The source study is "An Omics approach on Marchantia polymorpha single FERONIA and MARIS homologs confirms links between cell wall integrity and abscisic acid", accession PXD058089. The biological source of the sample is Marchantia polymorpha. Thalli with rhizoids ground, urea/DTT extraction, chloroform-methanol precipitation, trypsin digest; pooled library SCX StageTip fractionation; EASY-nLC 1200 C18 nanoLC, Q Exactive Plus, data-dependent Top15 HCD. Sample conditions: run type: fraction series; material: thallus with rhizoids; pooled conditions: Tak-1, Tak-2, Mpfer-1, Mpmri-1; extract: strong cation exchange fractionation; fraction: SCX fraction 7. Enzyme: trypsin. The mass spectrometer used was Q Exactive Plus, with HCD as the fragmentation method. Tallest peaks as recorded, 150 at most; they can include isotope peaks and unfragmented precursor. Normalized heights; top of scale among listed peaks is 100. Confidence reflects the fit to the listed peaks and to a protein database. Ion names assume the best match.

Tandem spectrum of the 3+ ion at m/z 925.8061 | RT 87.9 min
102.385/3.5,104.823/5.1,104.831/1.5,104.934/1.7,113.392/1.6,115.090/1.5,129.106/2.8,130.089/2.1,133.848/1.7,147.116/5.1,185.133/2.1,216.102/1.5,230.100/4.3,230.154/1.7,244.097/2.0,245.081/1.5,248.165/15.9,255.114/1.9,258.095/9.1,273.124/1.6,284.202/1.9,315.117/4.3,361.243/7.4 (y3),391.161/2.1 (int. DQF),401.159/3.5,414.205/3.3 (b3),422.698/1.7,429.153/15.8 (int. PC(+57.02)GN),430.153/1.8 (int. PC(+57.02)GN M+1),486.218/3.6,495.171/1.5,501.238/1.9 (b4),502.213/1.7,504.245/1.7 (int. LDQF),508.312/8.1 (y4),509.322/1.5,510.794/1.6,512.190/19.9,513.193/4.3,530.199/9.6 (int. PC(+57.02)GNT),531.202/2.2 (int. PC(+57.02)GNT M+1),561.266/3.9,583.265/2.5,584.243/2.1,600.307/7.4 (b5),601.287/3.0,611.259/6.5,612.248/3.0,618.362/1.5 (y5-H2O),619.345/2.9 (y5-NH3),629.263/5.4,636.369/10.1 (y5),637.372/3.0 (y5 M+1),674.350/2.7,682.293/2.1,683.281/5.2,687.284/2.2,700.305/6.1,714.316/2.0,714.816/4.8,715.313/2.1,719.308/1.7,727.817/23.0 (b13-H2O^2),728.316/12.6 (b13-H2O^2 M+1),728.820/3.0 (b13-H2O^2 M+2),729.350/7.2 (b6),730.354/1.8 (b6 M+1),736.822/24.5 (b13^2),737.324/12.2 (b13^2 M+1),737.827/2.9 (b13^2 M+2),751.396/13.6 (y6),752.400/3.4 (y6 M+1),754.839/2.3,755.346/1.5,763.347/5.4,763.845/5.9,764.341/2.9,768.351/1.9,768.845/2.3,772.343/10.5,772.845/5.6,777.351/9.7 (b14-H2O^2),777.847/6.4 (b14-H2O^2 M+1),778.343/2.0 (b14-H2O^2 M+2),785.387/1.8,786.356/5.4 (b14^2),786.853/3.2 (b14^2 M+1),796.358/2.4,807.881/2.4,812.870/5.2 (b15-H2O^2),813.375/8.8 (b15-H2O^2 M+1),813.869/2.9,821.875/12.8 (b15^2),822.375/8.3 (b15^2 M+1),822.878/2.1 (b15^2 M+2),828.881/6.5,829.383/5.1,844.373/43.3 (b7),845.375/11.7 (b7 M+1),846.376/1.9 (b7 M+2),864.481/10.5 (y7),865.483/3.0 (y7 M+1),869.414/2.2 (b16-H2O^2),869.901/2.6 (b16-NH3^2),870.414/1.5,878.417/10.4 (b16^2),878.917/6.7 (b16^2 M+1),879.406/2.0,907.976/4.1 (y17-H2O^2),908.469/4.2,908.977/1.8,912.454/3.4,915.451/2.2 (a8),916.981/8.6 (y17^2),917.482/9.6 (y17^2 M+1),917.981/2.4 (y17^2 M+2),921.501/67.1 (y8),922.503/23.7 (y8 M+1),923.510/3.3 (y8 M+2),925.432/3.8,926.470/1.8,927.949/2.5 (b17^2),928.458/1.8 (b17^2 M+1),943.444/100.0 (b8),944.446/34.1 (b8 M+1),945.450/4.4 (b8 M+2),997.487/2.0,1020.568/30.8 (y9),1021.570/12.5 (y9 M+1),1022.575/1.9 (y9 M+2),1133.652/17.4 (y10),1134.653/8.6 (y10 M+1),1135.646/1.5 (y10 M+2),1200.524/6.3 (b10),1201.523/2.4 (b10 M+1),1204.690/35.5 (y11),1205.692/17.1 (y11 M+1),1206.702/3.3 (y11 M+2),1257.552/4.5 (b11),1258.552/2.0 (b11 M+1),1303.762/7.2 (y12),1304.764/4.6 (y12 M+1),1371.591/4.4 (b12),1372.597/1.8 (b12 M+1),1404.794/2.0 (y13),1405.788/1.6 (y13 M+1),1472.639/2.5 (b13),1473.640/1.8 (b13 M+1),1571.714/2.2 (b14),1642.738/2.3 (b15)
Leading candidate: RQESVEDVPC(+57.02)GNTVALVGLDQFITK
Confidence in the match: very strong
Molecular formula: C119H195N33O41S | Error: +2.0 ppm | Share of listed intensity explained: 76% | Backbone bonds with an ion: 19 of 24 | Protein match: Tr-type G domain-containing protein (AXG93_1040s1360, A0A176VGF7) | Protein positions: 439-463 | Taxon: Marchantia polymorpha | Neutral mass: 2774.396 Da